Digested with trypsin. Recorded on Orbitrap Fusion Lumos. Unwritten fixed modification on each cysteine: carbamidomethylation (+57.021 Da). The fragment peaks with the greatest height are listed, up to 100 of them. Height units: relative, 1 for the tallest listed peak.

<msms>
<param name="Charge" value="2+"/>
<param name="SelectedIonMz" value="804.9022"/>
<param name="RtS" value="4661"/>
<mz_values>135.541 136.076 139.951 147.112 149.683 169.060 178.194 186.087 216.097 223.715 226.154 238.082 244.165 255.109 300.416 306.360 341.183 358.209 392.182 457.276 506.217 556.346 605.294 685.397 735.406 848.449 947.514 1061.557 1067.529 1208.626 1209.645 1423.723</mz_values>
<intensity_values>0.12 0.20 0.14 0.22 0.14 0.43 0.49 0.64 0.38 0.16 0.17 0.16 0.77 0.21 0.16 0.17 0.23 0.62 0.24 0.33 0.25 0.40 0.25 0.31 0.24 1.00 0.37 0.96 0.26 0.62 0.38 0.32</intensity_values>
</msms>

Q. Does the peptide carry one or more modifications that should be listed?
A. No.

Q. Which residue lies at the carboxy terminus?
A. Lysine (K).

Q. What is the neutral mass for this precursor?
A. With 1.00728 as the proton mass, (m/z − 1.00728) × 2 = 1607.790 Da.

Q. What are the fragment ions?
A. 147.112 (y1 +K), 244.165 (y2 +P), 358.209 (y3 +N), 457.276 (y4 +V), 556.346 (y5 +V), 848.449 (y7 +YE), 947.514 (y8 +V), 1061.557 (y9 +N), 1208.626 (y10 +F), 1423.723 (y12 +SQ), 186.087 (b2 +GQ), 226.154 (y2-H2O), 341.183 (y3-NH3), 169.060 (b2-NH3), 255.109 (b3-H2O), 216.097 (int(QS)), 392.182 (int(VYE)), 136.076 (immonium Y)

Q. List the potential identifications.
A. GQSQFNVYEVVNPK [almost certain]